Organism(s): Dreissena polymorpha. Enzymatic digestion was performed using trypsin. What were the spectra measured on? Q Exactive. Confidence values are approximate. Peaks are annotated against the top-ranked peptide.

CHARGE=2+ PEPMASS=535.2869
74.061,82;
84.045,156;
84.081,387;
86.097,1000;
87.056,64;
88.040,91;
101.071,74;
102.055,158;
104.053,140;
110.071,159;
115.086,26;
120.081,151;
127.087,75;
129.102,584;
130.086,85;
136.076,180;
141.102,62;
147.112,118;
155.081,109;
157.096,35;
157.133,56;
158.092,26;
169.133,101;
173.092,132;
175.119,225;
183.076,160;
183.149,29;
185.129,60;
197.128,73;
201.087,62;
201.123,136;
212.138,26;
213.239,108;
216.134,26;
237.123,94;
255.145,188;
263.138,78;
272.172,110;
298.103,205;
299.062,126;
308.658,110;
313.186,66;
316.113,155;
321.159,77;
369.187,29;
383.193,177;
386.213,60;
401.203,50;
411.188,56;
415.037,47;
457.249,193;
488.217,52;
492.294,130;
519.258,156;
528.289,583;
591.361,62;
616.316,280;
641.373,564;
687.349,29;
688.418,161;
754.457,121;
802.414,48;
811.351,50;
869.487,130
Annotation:
m/z 86.097: imm L/I
m/z 528.289: y5
m/z 641.373: y6
m/z 175.119: y1
m/z 298.103: b3-H2O
m/z 457.249: y4
m/z 255.145: y2-NH3
m/z 183.076: b2-H2O
m/z 102.055: a1
m/z 84.045: imm E-H2O
m/z 316.113: b3
m/z 173.092: a2
m/z 869.487: y8
m/z 754.457: y7
m/z 272.172: y2
m/z 88.040: imm D
m/z 87.056: imm N
m/z 201.087: b2
m/z 386.213: y3
m/z 185.129: internal LA
m/z 411.188: b4-H2O
m/z 157.133: internal LA-CO
m/z 369.187: y3-NH3
m/z 158.092: y1-NH3
Proposed sequence: EADILAANPR - 0.99
PTMs: none
Chemical formula: C45H76N14O16
Calculated monoisotopic mass: 1068.5564 Da
Precursor mass error: +2.7 ppm
Share of listed intensity explained: 50%
Cleavages seen: 8 of 9
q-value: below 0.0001
Order not shown by the fragments: E1-A2